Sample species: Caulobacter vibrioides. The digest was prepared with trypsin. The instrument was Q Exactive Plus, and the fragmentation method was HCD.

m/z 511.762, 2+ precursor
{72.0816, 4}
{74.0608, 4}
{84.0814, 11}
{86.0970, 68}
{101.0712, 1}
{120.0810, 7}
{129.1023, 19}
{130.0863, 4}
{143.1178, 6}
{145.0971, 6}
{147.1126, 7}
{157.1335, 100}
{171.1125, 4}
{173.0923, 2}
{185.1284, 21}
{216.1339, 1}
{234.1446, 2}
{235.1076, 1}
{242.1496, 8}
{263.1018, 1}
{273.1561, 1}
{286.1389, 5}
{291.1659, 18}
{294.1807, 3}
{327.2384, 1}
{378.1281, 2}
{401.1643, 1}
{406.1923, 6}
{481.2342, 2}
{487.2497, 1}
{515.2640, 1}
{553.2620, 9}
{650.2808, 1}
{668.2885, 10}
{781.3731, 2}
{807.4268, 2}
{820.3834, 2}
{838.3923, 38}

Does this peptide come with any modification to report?
No.

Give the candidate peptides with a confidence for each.
AIGLDFDGSK - 0.99

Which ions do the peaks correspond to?
- imm(K-NH3), 84.08
- imm(L/I), 86.10
- imm(F), 120.08
- y(1)-H2O, 129.10
- y(1)-NH3, 130.09
- IG-CO internal, 143.12
- y(1), 147.11
- a(2), 157.13
- IG internal, 171.11
- b(2), 185.13
- y(2)-H2O, 216.13
- y(2), 234.14
- DF-CO internal, 235.11
- b(3), 242.15
- DF internal, 263.10
- y(3)-H2O, 273.16
- GLD internal, 286.14
- y(3), 291.17
- DFD internal, 378.13
- y(4), 406.19
- y(5), 553.26
- y(6)-H2O, 650.28
- y(6), 668.29
- y(7), 781.37
- y(8)-H2O, 820.38
- y(8), 838.39

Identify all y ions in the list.
y1, y2, y3, y4, y5, y6, y7 and y8.

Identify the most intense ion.
m/z 157.1335, ion a(2), the first 2 residues (AI), charge 1+, minus CO.

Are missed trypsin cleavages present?
None.